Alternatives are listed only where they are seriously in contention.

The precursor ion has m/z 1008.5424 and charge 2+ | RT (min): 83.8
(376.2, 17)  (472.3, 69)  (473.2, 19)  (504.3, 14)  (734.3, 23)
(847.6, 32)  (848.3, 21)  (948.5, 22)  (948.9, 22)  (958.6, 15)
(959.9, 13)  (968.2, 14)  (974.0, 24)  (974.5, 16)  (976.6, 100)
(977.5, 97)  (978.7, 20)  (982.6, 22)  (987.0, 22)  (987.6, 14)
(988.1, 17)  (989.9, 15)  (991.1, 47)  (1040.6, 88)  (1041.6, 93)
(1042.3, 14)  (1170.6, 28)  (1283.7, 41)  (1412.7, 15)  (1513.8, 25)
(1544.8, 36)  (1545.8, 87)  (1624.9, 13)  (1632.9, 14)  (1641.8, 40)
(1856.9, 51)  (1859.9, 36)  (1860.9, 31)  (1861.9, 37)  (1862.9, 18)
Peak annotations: 472.3 [y4] | 1040.6 [y9] | 376.2 [b1] | 504.3 [b2] | 734.3 [b4] | 847.6 [b5] | 976.6 [b6] | 1544.8 [b11] | 958.6 [b6-H2O] | 1412.7 [b10-NH3] | 948.5 [a6] | 473.2 [y4 13C]
Ranked matches: {"(tmtpro)-AQTELEPGLWDSPLR": "70%", "other": "30%"}
Observed mass: 2015.070 Da

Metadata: Organism(s): Streptomyces formicae. Enzyme: trypsin. The fragmentation method was CID, and the measurements were made on Orbitrap Eclipse. Fragment m/z values are accurate only to about 0.5.